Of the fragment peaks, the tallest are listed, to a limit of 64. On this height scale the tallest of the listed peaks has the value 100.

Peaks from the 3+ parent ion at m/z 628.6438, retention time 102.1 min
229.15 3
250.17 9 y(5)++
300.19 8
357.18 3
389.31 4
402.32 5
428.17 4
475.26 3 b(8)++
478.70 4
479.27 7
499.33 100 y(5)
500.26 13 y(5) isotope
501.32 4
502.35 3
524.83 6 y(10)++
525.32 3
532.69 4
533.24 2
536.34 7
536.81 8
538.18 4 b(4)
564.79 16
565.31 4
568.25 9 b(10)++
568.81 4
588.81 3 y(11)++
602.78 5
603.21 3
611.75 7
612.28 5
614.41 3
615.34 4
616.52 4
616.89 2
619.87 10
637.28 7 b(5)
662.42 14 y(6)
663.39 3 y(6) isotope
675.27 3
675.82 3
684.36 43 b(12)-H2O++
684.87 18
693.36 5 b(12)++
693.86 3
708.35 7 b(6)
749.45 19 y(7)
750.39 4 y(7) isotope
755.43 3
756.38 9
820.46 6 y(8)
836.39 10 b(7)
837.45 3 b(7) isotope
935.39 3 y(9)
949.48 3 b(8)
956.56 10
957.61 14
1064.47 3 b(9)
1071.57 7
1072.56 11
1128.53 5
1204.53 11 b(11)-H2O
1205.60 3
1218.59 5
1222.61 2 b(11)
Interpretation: FFDQVAQLDASYPGGLR, firm, 99%
Elemental formula: C86H126N22O26 | Monoisotopic mass: 1882.9214 Da | Precursor error: -6.3 ppm | Species: Prymnesium parvum | Neutral mass: 1882.910 Da | Residues whose order the peaks leave open: F1-Q4, P13-R17

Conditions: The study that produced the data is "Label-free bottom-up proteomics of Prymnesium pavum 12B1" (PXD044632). Organism of origin: Prymnesium parvum. Sample details: strain: 12B1; material: lyophilized cell pellet; extract: tryptic peptides (urea/SDS lysate). Enzymatic digestion was performed using trypsin. Spectra were recorded on Orbitrap Fusion using CID fragmentation. Fragment masses are of low resolution, good to about 0.5 m/z.